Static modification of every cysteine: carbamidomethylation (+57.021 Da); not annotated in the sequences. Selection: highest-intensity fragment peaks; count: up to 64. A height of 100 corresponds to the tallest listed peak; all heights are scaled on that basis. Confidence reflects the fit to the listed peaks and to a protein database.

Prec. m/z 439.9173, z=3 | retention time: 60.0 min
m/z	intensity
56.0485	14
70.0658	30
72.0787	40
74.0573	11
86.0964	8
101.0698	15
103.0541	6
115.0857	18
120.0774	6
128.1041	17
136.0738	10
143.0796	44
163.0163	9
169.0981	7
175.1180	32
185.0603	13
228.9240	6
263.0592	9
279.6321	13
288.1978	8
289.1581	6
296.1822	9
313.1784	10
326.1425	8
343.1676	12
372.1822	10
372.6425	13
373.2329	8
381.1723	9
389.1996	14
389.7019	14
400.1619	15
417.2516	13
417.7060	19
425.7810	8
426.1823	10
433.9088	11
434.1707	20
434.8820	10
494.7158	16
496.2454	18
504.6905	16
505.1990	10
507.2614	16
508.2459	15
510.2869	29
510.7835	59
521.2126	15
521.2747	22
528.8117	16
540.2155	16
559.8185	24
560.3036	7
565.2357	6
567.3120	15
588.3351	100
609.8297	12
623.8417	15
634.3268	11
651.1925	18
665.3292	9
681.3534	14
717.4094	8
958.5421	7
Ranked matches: {"AAGVADRIEFLR": "99%"}
Modified residues: none
Molecular formula: C58H96N18O17
Calculated monoisotopic mass: 1316.7201 Da
Intensity explained: 35%
Bonds covered: 7 of 11
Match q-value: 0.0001
Protein match: Methyltransferase domain-containing protein (C439_06805, M0J3F6)
Residues: 91-102
Protein's organism: Haloferax mediterranei
Stretches of unproven order: A5-D6, R7-F10
Fragment assignments: 175.1180: y1+, 288.1978: y2+, 417.2516: y6++, 510.2869: y8++, 559.8185: y9++, 588.3351: y10++, 623.8417: y11++, 143.0796: b2+, 507.2614: b10-NH3++, 115.0857: a2+, 433.9088: prec-H2O+++, 72.0787: immonium V, 86.0964: immonium L/I

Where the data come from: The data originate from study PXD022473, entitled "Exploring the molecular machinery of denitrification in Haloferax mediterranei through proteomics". Taxonomy: Haloferax mediterranei ATCC 33500. Experimental condition: strain: R-4 (ATCC 33500); material: membrane fraction (detergent micelles); genotype: wild type; treatment: anaerobic with 50 mM nitrate (denitrifying); time: 6 days anaerobic incubation; medium: 20% salt water with 0.5% yeast extract; extract: Triton X-100 solubilised membrane proteins; method: reversed-phase peptide LC, positive ESI QTOF, Auto MS/MS. For digestion, trypsin was used. Precursors were fragmented using CID.